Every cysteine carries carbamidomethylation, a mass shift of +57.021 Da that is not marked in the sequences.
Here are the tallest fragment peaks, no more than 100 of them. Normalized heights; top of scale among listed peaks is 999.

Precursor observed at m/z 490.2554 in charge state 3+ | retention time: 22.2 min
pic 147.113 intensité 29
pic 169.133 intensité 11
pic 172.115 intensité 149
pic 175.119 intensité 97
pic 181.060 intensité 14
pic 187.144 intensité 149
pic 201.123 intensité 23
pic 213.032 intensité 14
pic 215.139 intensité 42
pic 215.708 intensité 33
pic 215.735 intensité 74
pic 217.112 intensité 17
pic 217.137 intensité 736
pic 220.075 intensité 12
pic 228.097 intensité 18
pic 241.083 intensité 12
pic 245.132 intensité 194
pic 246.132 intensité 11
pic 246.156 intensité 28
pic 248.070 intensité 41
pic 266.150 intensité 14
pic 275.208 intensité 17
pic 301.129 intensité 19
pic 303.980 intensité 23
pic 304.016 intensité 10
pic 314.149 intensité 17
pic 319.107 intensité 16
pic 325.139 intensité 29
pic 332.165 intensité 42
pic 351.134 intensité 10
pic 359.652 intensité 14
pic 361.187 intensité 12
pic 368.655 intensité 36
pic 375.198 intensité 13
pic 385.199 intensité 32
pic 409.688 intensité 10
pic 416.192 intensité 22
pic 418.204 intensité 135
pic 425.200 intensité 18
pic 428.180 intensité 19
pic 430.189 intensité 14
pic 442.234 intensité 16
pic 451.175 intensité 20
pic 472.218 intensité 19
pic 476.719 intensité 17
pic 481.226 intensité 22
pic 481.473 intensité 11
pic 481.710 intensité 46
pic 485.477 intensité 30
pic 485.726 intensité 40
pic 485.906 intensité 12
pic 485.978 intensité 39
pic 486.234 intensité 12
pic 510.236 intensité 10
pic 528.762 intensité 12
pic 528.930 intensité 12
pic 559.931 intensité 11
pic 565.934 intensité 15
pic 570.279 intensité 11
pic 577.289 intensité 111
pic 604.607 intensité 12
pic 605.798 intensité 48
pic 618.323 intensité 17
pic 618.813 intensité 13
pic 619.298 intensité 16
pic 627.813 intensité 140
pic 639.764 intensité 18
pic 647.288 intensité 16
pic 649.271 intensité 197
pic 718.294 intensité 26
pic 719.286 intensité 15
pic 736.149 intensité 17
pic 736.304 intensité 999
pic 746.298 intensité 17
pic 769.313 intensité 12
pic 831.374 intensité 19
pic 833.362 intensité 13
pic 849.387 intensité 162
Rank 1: TITPQNAPRDEAR [0.90]
PTMs: none
Precursor error: +0.9 ppm
Share of listed intensity explained: 14%
Bonds covered: 6 of 12
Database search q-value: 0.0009
Precursor neutral mass: 1467.744 Da
Order not shown by the fragments: T1-I2, Q5-D10
Ions assigned:
y1 175.12
y2 246.16
y3 375.20
y9 2+ 528.76
y10 2+ 577.29
y11 2+ 627.81
b2 215.14
y4-H2O 472.22
y11-H2O 2+ 618.81
y11-NH3 2+ 619.30
a2 187.14

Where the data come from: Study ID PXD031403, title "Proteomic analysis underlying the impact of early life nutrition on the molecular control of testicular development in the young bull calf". In terms of species, the sample is from Bos taurus. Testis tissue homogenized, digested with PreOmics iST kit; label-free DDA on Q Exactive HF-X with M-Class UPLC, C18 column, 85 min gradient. Enzymatic digestion was performed using trypsin. Peptides were fragmented with HCD.